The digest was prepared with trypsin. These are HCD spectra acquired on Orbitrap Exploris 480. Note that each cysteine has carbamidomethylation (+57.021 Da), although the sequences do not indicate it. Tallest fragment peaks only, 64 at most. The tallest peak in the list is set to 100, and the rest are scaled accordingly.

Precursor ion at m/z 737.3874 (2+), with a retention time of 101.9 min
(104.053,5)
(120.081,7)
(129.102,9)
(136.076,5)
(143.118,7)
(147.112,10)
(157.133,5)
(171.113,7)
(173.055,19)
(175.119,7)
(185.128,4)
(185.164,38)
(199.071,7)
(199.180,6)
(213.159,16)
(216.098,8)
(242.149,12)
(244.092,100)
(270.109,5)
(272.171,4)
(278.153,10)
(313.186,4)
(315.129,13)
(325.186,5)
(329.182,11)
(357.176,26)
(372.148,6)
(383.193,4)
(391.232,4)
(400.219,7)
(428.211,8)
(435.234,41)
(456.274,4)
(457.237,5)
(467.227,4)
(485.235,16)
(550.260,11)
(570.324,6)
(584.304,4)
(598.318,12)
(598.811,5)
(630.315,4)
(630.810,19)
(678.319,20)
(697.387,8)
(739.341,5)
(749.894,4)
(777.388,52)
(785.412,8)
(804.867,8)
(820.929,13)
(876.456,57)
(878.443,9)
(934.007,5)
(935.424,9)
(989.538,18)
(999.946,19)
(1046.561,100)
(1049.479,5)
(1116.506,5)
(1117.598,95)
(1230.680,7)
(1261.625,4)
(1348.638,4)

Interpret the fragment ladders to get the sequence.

The 2+ precursor ion, m/z 737.3874, has neutral mass 1472.760 Da.

y series read C-terminus first; origin at water plus a proton (19.018):
y1 175.119: +156.101 = R
y3 435.234: +260.115 = a mass that would fit L/I + M(+15.99), or P + Y
y4 550.260: +115.026 = D
y5 678.319: +128.059 = Q
y6 777.388: +99.069 = V
y7 876.456: +99.068 = V
y8 989.538: +113.082 = L/I
y9 1046.561: +57.023 = G
y10 1117.598: +71.037 = A
y11 1230.680: +113.082 = L/I
What remains between the final y ion and the whole peptide (MH+)? 243.09 = a mass that would fit D + Q, or E + N, or G + W

b series | from N-terminus | start H+ (1.007):
b2 173.055: +172.048 = a mass that would fit D + G
b3 244.092: +71.037 = A
b4 357.176: +113.084 = L/I
b5 428.211: +71.035 = A
b6 485.235: +57.024 = G
b7 598.318: +113.083 = L/I
b8 697.387: +99.069 = V

Together the steps give [172.048]ALAGLVVQD[260.115]R, with each open stretch written as its mass. Any L could be I.

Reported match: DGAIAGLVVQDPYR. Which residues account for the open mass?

DG weighs 172.048, for the gap of 172.048.
PY weighs 260.116, for the gap of 260.115.
Total: 1472.762 Da calculated, 1472.760 Da from the precursor.

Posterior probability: 99%
Matched peaks: Y immonium 136.08 | int GL-CO 143.12 | int AI-CO 157.13 | int GL 171.11 | b2 173.06 | y1 175.12 | int AI 185.13 | int LV-CO 185.16 | int LV 213.16 | a3 216.10 | int GAI 242.15 | b3 244.09 | int GAIA 313.19 | a4 329.18 | b4 357.18 | a5 400.22 | b5 428.21 | y3 435.23 | a6 457.24 | b6-H2O 467.23 | b6 485.24 | y4 550.26 | a7 570.32 | b7 598.32 | y5 678.32 | b8 697.39 | y6 777.39 | y7 876.46 | y8 989.54 | y9 1046.56 | y10 1117.60 | y11 1230.68